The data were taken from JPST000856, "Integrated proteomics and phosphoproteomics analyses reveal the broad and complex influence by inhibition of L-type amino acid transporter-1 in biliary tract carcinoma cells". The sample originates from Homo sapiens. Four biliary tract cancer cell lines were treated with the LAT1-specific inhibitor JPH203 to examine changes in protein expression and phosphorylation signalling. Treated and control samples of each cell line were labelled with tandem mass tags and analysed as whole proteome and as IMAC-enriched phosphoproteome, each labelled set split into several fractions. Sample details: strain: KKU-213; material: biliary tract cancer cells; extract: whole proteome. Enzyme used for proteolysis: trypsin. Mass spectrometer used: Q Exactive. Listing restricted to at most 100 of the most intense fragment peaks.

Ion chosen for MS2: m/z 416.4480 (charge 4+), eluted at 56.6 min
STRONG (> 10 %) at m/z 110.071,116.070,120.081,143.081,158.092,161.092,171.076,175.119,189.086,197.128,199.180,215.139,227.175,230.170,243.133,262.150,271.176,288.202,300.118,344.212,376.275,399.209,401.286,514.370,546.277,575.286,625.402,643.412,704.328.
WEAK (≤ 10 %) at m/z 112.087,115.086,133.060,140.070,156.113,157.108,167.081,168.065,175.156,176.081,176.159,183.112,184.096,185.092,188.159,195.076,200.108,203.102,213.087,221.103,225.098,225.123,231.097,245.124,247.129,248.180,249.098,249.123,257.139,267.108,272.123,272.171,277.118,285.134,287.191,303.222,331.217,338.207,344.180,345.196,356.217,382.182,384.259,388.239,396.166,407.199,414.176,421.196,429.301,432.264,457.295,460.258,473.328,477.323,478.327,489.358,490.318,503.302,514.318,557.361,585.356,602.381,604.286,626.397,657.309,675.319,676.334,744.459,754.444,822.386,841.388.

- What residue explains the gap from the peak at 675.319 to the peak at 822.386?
  The match is phenylalanine (F): gap 147.067, residue mass 147.068.

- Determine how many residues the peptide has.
  11 amino acid residues.

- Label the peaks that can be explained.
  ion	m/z
y1 +R	175.12
y2 +S	262.15
y3 +H	399.21
y3²⁺	200.11
y4 +F	546.28
y5 +E	675.32
y6 +F	822.39
b1 +[+229.1629]-T	331.22
b2 +E	460.26
b3 +D	575.29
b4 +E	704.33
b5 +H	841.39
b5²⁺	421.20
y1-H2O	157.11
y1-NH3	158.09
y2-NH3	245.12
y3-NH3	382.18
y5-H2O	657.31
a1	303.22
a2	432.26
a4	676.33
int(EHF-H2O)	396.17
int(EHF)	414.18
imm H	110.07
imm R-NH3	112.09
imm F	120.08
intact tag	230.17

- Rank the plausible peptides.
  [+229.1629]-TEDEHFEFHSR (confidence 99%)